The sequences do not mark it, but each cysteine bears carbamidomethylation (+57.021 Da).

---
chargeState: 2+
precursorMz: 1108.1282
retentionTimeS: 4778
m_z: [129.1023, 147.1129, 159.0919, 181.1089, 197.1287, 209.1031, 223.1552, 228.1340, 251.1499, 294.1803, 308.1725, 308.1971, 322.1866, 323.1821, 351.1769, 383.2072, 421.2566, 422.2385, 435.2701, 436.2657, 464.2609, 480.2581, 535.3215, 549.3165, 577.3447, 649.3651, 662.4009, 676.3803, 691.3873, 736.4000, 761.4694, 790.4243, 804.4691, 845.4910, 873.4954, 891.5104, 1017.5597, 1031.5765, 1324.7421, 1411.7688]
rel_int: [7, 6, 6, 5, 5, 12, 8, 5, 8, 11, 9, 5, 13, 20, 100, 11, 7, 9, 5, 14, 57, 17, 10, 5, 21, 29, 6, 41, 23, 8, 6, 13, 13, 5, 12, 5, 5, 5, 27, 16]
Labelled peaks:
  147.1129 y1
  294.1803 y2
  480.2581 y3
  676.3803 y5
  790.4243 y6
  1017.5597 y8
  1324.7421 y11
  1411.7688 y12
  351.1769 b3
  464.2609 b4
  577.3447 b5
  691.3873 b6
  804.4691 b7
  891.5104 b8
  129.1023 y1-H2O
  873.4954 b8-H2O
  323.1821 a3
  436.2657 a4
  181.1089 internal AH-CO
  197.1287 internal PV
  209.1031 internal AH
  223.1552 internal HI-CO
  228.1340 internal LN
  251.1499 internal HI
  308.1971 internal PPL
  322.1866 internal AHI
  383.2072 internal PVW
  422.2385 internal PPLN
  435.2701 internal AHIL
  535.3215 internal PPLNL
  649.3651 internal PPLNLN
  159.0919 imm W
Top hit: [+43.0058]-VAHILNISPPLNLNPVWFK 99%
Chemical formula: C106H163N27O25
Calculated mass: 2214.2313 Da
Bonds covered: 12 of 18
Source protein: Hydroxysteroid dehydrogenase-like protein 2 (HSDL2, Q6YN16)
Location: 145-163
Precursor neutral mass: 2214.242 Da

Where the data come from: Biological source: Homo sapiens. Digest: trypsin. The method of fragmentation was HCD.